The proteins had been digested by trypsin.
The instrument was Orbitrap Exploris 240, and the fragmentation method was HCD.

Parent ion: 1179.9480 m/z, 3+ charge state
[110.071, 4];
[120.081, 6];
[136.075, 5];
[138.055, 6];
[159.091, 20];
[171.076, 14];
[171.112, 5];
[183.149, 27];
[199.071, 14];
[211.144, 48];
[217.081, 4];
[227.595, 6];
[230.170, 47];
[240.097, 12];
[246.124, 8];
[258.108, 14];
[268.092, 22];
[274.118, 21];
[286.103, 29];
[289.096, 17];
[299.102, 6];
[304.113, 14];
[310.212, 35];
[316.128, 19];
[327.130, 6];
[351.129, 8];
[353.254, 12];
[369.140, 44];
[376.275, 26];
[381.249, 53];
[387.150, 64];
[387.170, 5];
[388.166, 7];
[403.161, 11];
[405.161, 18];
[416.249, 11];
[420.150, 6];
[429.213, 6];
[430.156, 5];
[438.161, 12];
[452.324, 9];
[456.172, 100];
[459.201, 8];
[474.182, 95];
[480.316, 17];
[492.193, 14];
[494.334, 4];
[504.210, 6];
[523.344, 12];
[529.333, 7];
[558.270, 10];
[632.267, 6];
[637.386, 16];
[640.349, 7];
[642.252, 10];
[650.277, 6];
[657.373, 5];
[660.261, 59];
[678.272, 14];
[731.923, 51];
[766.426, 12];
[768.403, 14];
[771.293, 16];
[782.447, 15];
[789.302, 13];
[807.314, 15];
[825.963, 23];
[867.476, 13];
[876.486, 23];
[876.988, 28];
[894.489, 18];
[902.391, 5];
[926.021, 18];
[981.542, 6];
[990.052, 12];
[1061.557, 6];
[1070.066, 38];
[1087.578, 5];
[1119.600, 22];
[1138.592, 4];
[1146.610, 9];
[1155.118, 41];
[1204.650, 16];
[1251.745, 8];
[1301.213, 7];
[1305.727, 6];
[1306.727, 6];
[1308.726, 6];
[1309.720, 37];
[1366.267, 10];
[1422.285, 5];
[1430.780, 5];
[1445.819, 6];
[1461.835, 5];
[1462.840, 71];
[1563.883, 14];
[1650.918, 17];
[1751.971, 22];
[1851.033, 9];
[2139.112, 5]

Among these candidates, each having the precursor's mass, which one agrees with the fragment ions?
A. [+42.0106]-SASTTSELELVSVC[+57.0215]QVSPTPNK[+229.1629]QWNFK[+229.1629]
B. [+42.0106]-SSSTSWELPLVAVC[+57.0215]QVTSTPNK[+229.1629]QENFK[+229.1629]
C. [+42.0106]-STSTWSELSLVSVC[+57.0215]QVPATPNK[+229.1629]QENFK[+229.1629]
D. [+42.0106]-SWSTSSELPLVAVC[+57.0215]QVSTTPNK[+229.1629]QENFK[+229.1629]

[+42.0106]-SSSTSWELPLVAVC[+57.0215]QVTSTPNK[+229.1629]QENFK[+229.1629] (B).

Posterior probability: 0.99
Fragment assignments: 376.275 (y(1)) | 523.344 (y(2)) | 637.386 (y(3)) | 766.426 (y(4)) | 894.489 (y(5)) | 1251.745 (y(6)) | 1462.840 (y(8)) | 731.923 (y(8)^2) | 1563.883 (y(9)) | 782.447 (y(9)^2) | 1650.918 (y(10)) | 825.963 (y(10)^2) | 1751.971 (y(11)) | 876.486 (y(11)^2) | 1851.033 (y(12)) | 926.021 (y(12)^2) | 990.052 (y(13)^2) | 2139.112 (y(14)) | 1070.066 (y(14)^2) | 1119.600 (y(15)^2) | 1155.118 (y(16)^2) | 1204.650 (y(17)^2) | 1309.720 (y(19)^2) | 1366.267 (y(20)^2) | 1430.780 (y(21)^2) | 217.081 (b(2)) | 304.113 (b(3)) | 405.161 (b(4)) | 492.193 (b(5)) | 678.272 (b(6)) | 807.314 (b(7)) | 1445.819 (y(8)-17) | 867.476 (y(11)-18^2) | 981.542 (y(13)-17^2) | 1061.557 (y(14)-17^2) | 1146.610 (y(16)-17^2) | 1301.213 (y(19)-17^2) | 199.071 (b(2)-18) | 286.103 (b(3)-18) | 387.150 (b(4)-18) | 474.182 (b(5)-18) | 660.261 (b(6)-18) | 789.302 (b(7)-18) | 902.391 (b(8)-18) | 650.277 (a(6)) | 171.112 (int(VA)) | 183.149 (int(LP-28)) | 211.144 (int(LP)) | 240.097 (int(QE-18)) | 246.124 (int(SW-28)) | 258.108 (int(QE)) | 274.118 (int(SW)) | 289.096 (int(C[+57.0215]Q)) | 310.212 (int(PLV)) | 316.128 (int(WE)) | 381.249 (int(PLVA)) | 388.166 (int(VC[+57.0215]Q)) | 403.161 (int(SWE)) | 429.213 (int(WEL)) | 459.201 (int(AVC[+57.0215]Q)) | 480.316 (int(PLVAV)) | 504.210 (int(TSWE)) | 640.349 (int(PLVAVC[+57.0215])) | 120.081 (imm. F) | 159.091 (imm. W) | 230.170 (cleaved tag) | 876.988 (y(11)^2+i)